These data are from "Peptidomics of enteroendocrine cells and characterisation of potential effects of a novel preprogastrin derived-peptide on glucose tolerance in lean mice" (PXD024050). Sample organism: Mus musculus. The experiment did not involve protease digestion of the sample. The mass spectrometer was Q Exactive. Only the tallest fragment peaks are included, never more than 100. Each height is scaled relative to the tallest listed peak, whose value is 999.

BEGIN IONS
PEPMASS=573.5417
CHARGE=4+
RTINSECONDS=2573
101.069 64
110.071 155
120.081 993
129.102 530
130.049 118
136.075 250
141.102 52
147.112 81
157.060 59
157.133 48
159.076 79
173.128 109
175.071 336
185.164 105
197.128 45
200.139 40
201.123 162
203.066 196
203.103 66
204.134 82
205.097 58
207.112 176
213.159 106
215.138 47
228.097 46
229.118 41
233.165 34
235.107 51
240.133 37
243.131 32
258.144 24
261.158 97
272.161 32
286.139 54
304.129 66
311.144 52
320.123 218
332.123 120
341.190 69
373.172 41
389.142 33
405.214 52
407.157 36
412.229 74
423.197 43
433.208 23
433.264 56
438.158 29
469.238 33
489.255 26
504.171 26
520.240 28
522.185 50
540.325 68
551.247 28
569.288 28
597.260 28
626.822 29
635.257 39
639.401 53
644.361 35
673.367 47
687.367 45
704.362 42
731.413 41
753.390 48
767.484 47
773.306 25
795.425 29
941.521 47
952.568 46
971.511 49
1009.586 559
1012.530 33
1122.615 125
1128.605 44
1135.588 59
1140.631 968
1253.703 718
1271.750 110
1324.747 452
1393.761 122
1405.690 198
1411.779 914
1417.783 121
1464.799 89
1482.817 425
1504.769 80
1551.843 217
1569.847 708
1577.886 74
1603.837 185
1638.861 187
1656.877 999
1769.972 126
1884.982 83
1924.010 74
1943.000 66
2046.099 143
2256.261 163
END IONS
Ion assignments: 147.112: y1+; 204.134: y2+; 341.190: y3+; 412.229: y4+; 540.325: y5+; 639.401: y6+; 767.484: y7+; 952.568: y9+; 1009.586: y10+; 1140.631: y11+; 1253.703: y12+; 1324.747: y13+; 1411.779: y14+; 1482.817: y15+; 1569.847: y16+; 1656.877: y17+; 1769.972: y18+; 1884.982: y19+; 971.511: y20++; 203.066: b2+; 407.157: b4+; 522.185: b5+; 635.257: b6+; 129.102: y1-H2O+; 1393.761: y14-H2O+; 1464.799: y15-H2O+; 1551.843: y16-H2O+; 1638.861: y17-H2O+; 1924.010: y20-H2O+; 332.123: b3-H2O+; 389.142: b4-H2O+; 504.171: b5-H2O+; 175.071: a2+; 569.288: p-NH3++++; 159.076: int SA; 173.128: int LS-CO; 200.139: int AK; 201.123: int LS; 205.097: int FG; 207.112: int SF-CO; 229.118: int DL; 235.107: int SF; 272.161: int SAI; 286.139: int GDL; 320.123: int FGD; 373.172: int GDLS; 433.208: int FGDL; 110.071: Imm-H; 120.081: Imm-F
Interpretation: DSFGDLSSASAIMGNAKVKAHGK (firm, 99%)
Formula: C97H159N29O33S | Monoisotopic mass: 2290.1376 Da | Matched intensity: 76% | Bond coverage: 20 of 22 | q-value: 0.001 | Precursor neutral mass: 2290.138 Da